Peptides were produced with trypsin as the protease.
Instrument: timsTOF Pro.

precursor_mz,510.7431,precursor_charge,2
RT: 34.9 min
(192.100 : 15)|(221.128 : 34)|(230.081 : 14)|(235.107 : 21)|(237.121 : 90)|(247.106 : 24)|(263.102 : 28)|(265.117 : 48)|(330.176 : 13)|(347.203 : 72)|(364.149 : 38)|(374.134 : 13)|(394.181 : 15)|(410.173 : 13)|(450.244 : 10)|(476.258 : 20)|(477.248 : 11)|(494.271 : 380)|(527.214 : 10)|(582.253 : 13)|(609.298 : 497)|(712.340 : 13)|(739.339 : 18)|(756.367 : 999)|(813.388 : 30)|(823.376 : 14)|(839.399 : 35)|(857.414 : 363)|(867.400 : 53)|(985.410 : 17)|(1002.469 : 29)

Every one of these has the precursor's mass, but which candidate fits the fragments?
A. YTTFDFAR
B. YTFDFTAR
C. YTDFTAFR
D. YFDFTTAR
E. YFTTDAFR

YTFDFTAR, labeled B.

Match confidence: firm
Marked peaks: {"756.37": "y6", "609.30": "y5", "494.27": "y4", "857.41": "y7", "237.12": "a2", "347.20": "y3", "265.12": "b2", "364.15": "int. TFD", "839.40": "y7-H2O", "263.10": "int. FD", "247.11": "b2-H2O", "235.11": "int. FD-CO", "476.26": "y4-H2O", "739.34": "y6-NH3", "410.17": "int. FDF", "330.18": "y3-NH3", "477.25": "y4-NH3", "527.21": "b4"}